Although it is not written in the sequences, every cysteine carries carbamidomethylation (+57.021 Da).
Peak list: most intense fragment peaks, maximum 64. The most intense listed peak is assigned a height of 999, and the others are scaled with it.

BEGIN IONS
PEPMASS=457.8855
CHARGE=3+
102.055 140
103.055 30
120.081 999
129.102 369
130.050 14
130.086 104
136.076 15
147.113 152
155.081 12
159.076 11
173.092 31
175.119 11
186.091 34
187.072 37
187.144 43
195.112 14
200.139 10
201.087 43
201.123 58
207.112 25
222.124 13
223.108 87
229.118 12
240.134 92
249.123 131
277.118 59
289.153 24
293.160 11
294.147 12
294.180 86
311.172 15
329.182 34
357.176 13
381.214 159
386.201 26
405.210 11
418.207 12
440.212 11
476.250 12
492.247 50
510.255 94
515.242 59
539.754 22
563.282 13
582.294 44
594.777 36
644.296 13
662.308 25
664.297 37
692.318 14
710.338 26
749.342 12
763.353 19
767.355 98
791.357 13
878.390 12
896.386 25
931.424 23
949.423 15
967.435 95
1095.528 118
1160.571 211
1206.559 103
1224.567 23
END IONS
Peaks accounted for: 120.081 (imm. F); 129.102 (y1-H2O); 381.214 (y3); 147.113 (y1); 102.055 (imm. E); 249.123 (a2); 1095.528 (y10); 130.086 (y1-NH3); 1206.559 (y11-H2O); 767.355 (y7); 967.435 (y9); 510.255 (y4); 294.180 (y2); 277.118 (b2); 492.247 (y4-H2O); 201.087 (AE internal); 187.072 (EG internal); 329.182 (EKA internal); 173.092 (AE-CO internal); 386.201 (KAEG internal); 710.338 (y6); 896.386 (y8); 662.308 (b6); 1224.567 (y11); 539.754 (y10-NH3(2+)); 311.172 (EKA-H2O internal); 949.423 (y9-H2O); 692.318 (y6-H2O); 644.296 (b6-H2O); 791.357 (b7); 563.282 (y5-H2O); 476.250 (b4); 294.147 (b5-H2O(2+)); 749.342 (y7-H2O); 878.390 (y8-H2O); 405.210 (b3); 159.076 (EG-CO internal); 200.139 (KA internal)
Best match: FEKAEGEAESFK
ID confidence: 0.99
Other possibilities: n/a
Monoisotopic mass: 1370.6354 Da; Precursor mass error: -0.5 ppm; Intensity explained: 77%; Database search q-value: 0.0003; Source protein: Tropomyosin (NEMVEDRAFT_v1g210012, A7SC63); Neutral mass: 1370.635 Da

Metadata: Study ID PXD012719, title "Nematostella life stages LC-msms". The analysed material came from Nematostella vectensis. Proteolytic enzyme: trypsin. Spectra were acquired on Q Exactive. Charge deconvolution was applied to those fragments whose charge was readable.